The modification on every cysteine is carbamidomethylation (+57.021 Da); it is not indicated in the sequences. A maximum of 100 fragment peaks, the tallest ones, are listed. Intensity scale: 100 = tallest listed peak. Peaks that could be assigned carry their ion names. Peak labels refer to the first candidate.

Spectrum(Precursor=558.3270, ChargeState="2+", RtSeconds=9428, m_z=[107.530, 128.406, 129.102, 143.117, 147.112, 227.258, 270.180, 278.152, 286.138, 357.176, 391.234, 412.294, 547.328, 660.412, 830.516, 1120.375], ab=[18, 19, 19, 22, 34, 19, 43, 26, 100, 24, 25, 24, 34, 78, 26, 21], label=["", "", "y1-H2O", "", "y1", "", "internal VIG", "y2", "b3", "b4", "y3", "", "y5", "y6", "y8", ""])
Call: DGLAVIGVLMK, almost certain, 99%
Mods: none
Mass error: -2.3 ppm
Intensity explained: 77%
Cleavages seen: 7 of 10
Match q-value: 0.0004
Protein: Carbonic anhydrase 1 (CA1, P00915)
Species: Homo sapiens

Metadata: The sample derives from Homo sapiens. Snap-frozen tissue washed in PBS, lysed in 8 M urea with sonication, trypsin digested, C18 cleanup; 1 µg peptides on nano-LC Q Exactive, 240 min gradient, label-free DDA. Sample conditions: material: brain tumor tissue; clinical group: meningioma. Protein cleavage by trypsin. MS/MS on Q Exactive, fragmentation by HCD.